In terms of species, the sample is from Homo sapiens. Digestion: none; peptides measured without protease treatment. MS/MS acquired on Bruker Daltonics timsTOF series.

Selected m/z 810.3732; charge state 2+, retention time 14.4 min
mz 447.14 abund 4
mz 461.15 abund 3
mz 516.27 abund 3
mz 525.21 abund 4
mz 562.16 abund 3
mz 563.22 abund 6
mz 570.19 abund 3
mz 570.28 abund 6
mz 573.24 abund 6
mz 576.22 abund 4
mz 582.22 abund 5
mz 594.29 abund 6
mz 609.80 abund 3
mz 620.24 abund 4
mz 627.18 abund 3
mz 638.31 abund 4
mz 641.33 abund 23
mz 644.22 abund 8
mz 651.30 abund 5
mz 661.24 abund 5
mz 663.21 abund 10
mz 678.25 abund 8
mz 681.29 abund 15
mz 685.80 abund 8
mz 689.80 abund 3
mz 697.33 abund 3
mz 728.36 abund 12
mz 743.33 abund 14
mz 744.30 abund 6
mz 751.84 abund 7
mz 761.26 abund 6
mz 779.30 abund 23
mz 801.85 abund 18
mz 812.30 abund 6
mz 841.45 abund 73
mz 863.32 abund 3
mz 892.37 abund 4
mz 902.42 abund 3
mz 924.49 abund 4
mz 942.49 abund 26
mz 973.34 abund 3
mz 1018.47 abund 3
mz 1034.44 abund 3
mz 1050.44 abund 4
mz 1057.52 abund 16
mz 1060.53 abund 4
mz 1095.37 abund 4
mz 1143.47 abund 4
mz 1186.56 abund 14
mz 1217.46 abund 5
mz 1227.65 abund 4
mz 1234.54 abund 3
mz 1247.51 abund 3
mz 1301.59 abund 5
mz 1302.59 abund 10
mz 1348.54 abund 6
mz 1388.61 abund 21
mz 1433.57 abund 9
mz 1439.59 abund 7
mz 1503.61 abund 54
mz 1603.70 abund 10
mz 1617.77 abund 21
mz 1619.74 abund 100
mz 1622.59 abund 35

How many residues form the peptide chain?
Number of residues: 16.

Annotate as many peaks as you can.
m/z 1619.74: p
m/z 841.45: b9
m/z 942.49: b10
m/z 779.30: y7
m/z 641.33: b7
m/z 1388.61: b14
m/z 801.85: p-NH3^2+
m/z 1057.52: b11
m/z 1186.56: b12
m/z 743.33: b15-NH3^2+
m/z 728.36: b8
m/z 685.80: b14-H2O^2+
m/z 678.25: y6
m/z 751.84: b15^2+
m/z 563.22: y5
m/z 570.28: b6
m/z 1301.59: b13
m/z 661.24: y6-NH3
m/z 651.30: b13^2+
m/z 892.37: y8
m/z 447.14: int. DEDS
m/z 1050.44: y10
m/z 924.49: b10-H2O
m/z 461.15: int. TDED
m/z 1234.54: y12

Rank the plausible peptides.
AARSPSASITDEDSNV 99%

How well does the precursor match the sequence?
Against the calculated m/z of 810.3790, the error is -7.2 ppm.

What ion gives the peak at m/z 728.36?
m/z: 728.36 | Ion: b8 | Description: the first 8 residues (AARSPSAS), charge 1+

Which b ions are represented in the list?
b6, b7, b8, b9, b10, b11, b12, b13, b14 and b15.